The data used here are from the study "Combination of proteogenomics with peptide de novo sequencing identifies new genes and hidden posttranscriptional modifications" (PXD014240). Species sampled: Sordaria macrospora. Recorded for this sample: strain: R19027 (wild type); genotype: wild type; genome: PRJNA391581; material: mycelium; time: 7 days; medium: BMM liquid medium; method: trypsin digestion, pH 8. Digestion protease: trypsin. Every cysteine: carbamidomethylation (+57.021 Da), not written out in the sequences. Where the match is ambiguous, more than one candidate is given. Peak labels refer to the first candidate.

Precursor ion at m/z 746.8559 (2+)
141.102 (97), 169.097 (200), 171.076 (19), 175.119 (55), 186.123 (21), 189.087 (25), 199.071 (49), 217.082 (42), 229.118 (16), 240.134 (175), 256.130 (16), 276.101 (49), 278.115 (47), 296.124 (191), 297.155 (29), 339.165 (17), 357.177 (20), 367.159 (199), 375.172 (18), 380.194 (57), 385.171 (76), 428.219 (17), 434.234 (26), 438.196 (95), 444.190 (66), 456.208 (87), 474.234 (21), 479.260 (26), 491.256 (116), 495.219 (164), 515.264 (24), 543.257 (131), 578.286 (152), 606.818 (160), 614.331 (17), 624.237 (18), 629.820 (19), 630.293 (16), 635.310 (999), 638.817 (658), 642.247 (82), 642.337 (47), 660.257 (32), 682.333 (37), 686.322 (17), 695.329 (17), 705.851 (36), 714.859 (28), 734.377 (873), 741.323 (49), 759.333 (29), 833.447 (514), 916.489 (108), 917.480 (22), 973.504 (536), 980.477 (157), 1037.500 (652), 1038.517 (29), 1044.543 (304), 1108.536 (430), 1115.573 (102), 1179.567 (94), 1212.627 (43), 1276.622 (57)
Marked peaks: int(PA-CO) 141.102, int(PA) 169.097, y1 175.119, a2 189.087, b2-H2O 199.071, b2 217.082, int(PAA) 240.134, int(SPA) 256.130, int(AGM[Oxidation]) 276.101, b3-H2O 296.124, int(PAAG) 297.155, a4 357.177, b4-H2O 367.159, b4 385.171, y4 434.234, b5-H2O 438.196, int(PAAGM[Oxidation]) 444.190, b5 456.208, y5-NH3 474.234, y5 491.256, b6-H2O 495.219, int(PAAGM[Oxidation]V) 543.257, y6 578.286, y14-CH4SO^2+ 606.818, y14-H2O^2+ 629.820, y7 635.310, y14^2+ 638.817, b7-H2O 642.247, b7 660.257, y15^2+ 682.333, b8-CH4SO 695.329, precursor-CH4SO^2+ 714.859, y8 734.377, b8-H2O 741.323, b8 759.333, y9 833.447, y11-CH4SO 973.504, y10 980.477, y11 1037.500, y12-CH4SO 1044.543, y12 1108.536, y13-CH4SO 1115.573, y13 1179.567, y14-CH4SO 1212.627, y14 1276.622
Candidates, best first:
  ESPAAGM[Oxidation]VVGSGGTTR, near certain, 99%
Modifications: oxidation on M7
Error: -1.0 ppm
Share of listed intensity explained: 93%
Species: Sordaria macrospora
Neutral mass: 1491.697 Da
Residues the ladder does not order: G13-T15